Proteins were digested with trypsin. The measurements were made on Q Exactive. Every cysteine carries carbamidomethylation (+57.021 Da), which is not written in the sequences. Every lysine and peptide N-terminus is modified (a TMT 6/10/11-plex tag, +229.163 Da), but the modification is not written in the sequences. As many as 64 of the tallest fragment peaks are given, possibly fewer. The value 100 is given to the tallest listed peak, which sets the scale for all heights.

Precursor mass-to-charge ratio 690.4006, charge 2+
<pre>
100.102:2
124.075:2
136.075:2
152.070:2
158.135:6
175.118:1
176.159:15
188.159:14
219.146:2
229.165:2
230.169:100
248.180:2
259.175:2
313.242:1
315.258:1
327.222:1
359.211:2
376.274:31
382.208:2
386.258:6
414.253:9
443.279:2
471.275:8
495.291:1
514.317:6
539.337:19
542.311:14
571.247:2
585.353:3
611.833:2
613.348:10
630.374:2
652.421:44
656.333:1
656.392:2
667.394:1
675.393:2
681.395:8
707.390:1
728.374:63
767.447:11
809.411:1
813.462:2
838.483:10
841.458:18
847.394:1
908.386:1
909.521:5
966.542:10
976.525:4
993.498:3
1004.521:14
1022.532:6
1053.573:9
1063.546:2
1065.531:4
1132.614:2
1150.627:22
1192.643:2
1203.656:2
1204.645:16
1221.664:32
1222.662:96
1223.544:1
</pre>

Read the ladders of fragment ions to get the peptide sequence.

Given a precursor m/z of 690.4006 and a charge of 2+, the neutral mass equals 1378.787 Da.

y-ion series, C-terminus onward, starting at 19.018 (water plus a proton):
y1 376.274: +357.256 = K(+229.16)
y2 539.337: +163.063 = Y
y3 652.421: +113.084 = L/I
y4 767.447: +115.026 = D
y5 838.483: +71.036 = A
y6 909.521: +71.038 = A
y7 966.542: +57.021 = G
y8 1053.573: +87.031 = S
Interval from the last y ion to the full peptide (MH+): 326.22 = P with the terminal +229.16

The b series is read from the N-terminus and starts from a proton (1.007):
b1 327.222: +326.215 = P with the terminal +229.16
b2 414.253: +87.031 = S
b3 471.275: +57.022 = G
b4 542.311: +71.036 = A
b5 613.348: +71.037 = A
b6 728.374: +115.026 = D
b7 841.458: +113.084 = L/I
b8 1004.521: +163.063 = Y
The gap from the last b ion to the whole peptide (MH+, less water) is 357.26, which corresponds to K(+229.16)

Record: peptide PSGAADLYK, matched; mass 1378.786 Da, calculated. Caveat: nothing in these steps tells L from I.

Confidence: confident, 99%
Assigned peaks: intact tag = 230.169 | b6 = 728.374 | y3 = 652.421 | y1 = 376.274 | y2 = 539.337 | b7 = 841.458 | b4 = 542.311 | b8 = 1004.521 | y4 = 767.447 | y7 = 966.542 | y5 = 838.483 | b5 = 613.348 | b2 = 414.253 | y8 = 1053.573 | precursor-H2O(2+) = 681.395 | b3 = 471.275 | a4 = 514.317 | a2 = 386.258 | y6 = 909.521 | a8 = 976.525 | a5 = 585.353 | imm(Y) = 136.075 | a7 = 813.462 | a3 = 443.279 | b1 = 327.222